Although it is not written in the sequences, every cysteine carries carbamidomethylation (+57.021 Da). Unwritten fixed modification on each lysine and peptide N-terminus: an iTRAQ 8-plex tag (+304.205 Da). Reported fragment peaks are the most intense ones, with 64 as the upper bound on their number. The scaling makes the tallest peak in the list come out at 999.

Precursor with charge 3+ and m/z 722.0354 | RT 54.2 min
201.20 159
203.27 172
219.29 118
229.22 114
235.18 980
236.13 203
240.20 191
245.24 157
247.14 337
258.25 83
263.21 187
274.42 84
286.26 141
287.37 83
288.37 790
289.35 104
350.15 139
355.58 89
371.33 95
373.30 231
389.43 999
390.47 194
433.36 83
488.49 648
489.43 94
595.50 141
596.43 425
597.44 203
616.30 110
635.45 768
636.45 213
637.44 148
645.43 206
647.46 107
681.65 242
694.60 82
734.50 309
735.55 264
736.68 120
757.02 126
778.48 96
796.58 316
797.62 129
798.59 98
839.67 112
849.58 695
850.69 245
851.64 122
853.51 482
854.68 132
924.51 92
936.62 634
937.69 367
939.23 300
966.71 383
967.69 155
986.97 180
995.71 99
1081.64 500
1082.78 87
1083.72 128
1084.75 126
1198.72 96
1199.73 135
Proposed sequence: SGM(ox)ISGLDFSDVM(ox)VTIR, 0.99
Mods: oxidation on M3 and oxidation on M13; Monoisotopic mass: 2163.0858 Da; Precursor mass error: -0.7 ppm; Intensity explained: 62%; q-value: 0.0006; Neutral mass: 2163.084 Da
Peaks accounted for:
mz,ion
288.37,y2+
371.33,y3-H2O+
389.43,y3+
390.47,y3+ isotope
488.49,y4+
489.43,y4+ isotope
596.43,b3+
597.44,b3+ isotope
635.45,y5+
636.45,y5+ isotope
647.46,y11-H2O++
734.50,y6+
778.48,b5-H2O+
796.58,b5+
797.62,b5+ isotope
849.58,y7+
850.69,y7+ isotope
853.51,b6+
854.68,b6+ isotope
936.62,y8+
937.69,y8+ isotope
939.23,b15++
966.71,b7+
967.69,b7+ isotope
995.71,b16++
1081.64,b8+
1082.78,b8+ isotope
1083.72,y9+
1198.72,y10+

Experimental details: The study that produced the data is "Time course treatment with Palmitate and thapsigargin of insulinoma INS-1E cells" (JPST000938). Organism of origin: Rattus rattus. Conditions of this sample: material: INS-1E insulinoma cells; strain: INS-1E. The proteins were cleaved with trypsin. Data were collected with CID fragmentation on LTQ Orbitrap Velos. Low-resolution MS/MS; allow 0.5 m/z on fragment masses.